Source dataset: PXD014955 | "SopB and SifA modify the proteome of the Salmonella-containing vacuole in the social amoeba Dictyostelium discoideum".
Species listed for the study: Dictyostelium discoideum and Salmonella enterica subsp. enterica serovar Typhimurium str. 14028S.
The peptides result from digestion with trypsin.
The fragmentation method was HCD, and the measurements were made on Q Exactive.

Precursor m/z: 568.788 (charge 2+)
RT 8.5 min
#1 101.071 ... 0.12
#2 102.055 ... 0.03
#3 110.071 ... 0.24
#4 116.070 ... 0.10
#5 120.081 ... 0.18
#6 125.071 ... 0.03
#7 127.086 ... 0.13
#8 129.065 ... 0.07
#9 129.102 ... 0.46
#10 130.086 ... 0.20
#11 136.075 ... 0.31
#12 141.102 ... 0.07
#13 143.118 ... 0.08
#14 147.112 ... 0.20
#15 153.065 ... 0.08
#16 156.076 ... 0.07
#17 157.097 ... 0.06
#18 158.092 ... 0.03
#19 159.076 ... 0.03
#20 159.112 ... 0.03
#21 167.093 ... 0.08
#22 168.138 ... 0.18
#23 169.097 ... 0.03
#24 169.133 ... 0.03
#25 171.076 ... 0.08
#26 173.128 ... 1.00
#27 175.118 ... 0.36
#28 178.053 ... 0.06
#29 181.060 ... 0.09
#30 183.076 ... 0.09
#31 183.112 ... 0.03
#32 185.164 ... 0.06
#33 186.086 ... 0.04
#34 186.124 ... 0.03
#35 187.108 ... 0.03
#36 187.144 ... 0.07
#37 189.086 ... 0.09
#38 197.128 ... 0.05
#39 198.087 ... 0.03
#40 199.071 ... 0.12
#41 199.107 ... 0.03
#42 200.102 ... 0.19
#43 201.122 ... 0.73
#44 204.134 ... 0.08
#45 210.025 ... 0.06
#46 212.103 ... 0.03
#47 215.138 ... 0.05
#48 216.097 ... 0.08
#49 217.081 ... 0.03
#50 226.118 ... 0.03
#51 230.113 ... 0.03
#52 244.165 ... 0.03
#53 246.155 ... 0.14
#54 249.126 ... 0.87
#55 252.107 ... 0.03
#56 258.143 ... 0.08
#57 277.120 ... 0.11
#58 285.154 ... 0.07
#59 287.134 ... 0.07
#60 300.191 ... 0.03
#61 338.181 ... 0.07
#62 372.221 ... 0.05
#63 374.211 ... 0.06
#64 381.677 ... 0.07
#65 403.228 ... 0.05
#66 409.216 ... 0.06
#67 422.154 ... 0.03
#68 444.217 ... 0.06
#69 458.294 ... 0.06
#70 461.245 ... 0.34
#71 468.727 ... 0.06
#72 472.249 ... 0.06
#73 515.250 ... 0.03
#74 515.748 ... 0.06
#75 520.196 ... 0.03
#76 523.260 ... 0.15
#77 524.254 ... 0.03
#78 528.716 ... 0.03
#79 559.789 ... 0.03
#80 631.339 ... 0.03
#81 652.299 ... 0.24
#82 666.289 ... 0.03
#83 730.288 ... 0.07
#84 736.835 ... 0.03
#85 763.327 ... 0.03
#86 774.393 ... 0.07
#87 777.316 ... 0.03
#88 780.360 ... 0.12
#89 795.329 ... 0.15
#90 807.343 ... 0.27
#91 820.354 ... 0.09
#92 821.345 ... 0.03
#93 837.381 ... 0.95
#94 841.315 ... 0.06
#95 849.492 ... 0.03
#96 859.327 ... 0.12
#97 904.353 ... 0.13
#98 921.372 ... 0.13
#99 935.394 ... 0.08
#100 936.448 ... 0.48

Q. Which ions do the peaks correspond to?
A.
y1 +R 175.118
y2 +Y 338.181
y3 +A 409.216
y4 +N 523.260
y5 +E 652.299
y6 +Q 780.360
y7 +G 837.381
y8 +V 936.448
y8^2+ 468.727
b2 +SL 201.122
b3 +V 300.191
y1-NH3 158.092
y6-NH3 763.327
y6-H2O^2+ 381.677
y7-NH3 820.354
b2-H2O 183.112
a2 173.128
int(VGQ) 285.154
immonium Q 101.071
immonium E 102.055
immonium Y 136.075

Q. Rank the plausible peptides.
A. SLVGQENAYR
Confidence: 0.99
Lower-ranked matches: nothing close

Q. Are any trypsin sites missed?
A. There are none.

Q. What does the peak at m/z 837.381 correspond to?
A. At m/z 837.381: y7, corresponding to the last 7 residues (GQENAYR), charge 1+.

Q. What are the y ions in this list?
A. y1, y2, y3, y4, y5, y6, y7 and y8.

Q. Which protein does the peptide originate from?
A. CTL-like protein DDB_G0288717 (DDB_G0288717, Q54IJ2, Dictyostelium discoideum), residues 331 to 340.